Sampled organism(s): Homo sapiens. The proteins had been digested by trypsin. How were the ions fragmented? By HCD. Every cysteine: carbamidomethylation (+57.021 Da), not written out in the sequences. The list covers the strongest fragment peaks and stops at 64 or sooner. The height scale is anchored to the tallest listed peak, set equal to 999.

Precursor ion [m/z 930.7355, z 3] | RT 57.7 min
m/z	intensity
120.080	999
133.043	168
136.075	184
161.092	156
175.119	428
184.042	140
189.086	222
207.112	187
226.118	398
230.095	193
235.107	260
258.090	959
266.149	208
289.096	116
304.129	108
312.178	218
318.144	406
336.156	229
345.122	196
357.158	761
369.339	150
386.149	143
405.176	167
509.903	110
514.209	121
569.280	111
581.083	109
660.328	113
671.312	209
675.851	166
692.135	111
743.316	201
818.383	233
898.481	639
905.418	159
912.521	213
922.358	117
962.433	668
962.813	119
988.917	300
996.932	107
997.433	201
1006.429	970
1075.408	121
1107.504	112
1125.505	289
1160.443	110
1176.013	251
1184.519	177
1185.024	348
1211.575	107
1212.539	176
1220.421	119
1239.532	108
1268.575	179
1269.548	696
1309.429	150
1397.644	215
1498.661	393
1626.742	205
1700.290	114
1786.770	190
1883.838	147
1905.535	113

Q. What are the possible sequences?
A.
#1 TSFSPCVPQCQTQGSYGSFTEQ(+0.98)HR [0.99]

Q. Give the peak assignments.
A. 175.119 y1, 312.178 y2, 671.312 y5, 818.383 y6, 905.418 y7, 962.433 y8, 1125.505 y9, 1212.539 y10, 1269.548 y11, 1498.661 y13, 1626.742 y14, 1786.770 y15, 1006.429 y17^2, 1184.519 y20^2, 189.086 b2, 336.156 b3, 1107.504 y9-H2O, 997.433 y17-H2O^2, 1176.013 y20-NH3^2, 318.144 b3-H2O, 405.176 b4-H2O, 161.092 a2, 207.112 internal SF-CO, 226.118 internal PQ, 230.095 internal PC-CO, 235.107 internal SF, 258.090 internal PC, 289.096 internal QC, 345.122 internal SPC, 357.158 internal PCV, 386.149 internal PQC, 514.209 internal PQCQ, 743.316 internal PQCQTQ, 120.080 F immonium, 133.043 C(cam) immonium, 136.075 Y immonium, 1185.024 y20^2 iso1

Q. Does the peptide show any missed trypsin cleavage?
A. None.

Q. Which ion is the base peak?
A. Assignment for m/z 120.080: F immonium, i.e. the immonium ion of phenylalanine.